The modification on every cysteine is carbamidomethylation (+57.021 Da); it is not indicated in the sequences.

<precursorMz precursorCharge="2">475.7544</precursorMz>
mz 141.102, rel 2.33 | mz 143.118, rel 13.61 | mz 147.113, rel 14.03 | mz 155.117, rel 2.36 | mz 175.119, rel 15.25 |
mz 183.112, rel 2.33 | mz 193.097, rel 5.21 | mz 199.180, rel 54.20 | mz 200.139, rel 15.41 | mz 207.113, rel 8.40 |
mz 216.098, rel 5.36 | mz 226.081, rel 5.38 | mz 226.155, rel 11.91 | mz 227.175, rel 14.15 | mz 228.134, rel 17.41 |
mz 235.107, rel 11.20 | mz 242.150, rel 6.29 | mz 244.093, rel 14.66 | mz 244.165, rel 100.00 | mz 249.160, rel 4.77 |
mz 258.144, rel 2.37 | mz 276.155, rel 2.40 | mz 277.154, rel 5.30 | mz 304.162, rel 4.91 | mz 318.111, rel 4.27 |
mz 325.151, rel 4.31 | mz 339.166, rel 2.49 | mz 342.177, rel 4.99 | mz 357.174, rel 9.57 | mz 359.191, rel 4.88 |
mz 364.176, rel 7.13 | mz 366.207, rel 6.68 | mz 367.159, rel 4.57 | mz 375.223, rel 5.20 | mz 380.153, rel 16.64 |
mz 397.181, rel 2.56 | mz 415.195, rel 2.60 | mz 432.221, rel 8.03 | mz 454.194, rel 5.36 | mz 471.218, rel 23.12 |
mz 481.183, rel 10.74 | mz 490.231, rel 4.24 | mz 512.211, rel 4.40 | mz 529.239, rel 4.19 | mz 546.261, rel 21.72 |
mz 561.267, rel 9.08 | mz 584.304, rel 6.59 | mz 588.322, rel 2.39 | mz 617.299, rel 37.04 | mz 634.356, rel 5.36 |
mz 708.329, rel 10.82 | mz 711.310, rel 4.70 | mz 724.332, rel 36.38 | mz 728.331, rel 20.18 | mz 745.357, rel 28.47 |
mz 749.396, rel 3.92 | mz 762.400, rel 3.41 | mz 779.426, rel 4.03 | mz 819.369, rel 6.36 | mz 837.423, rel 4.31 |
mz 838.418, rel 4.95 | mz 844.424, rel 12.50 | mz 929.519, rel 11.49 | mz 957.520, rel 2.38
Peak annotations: 147.113 is y1; 199.180 is a2; 226.155 is y2-H2O; 227.175 is b2; 244.165 is y2; 318.111 is int. AMD; 359.191 is y3; 490.231 is y4; 561.267 is y5; 724.332 is y6; 837.423 is y7
Assignment: IIYAMDPK [firm, 99%]
PTMs: none
Formula: C44H71N9O12S
Error: -0.0 ppm
Intensity explained: 36%
Cleavages seen: 7 of 7
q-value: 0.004
Neutral mass: 949.494 Da
Order taken from the database: none

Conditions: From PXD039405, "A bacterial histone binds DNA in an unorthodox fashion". Conditions of this sample: organism: Bdellovibrio bacteriovorus; material: cells; extract: whole cell extract; method: Q Exactive, HCD, 120 min gradient. The peptides result from digestion with trypsin. Tandem mass spectra were obtained by HCD.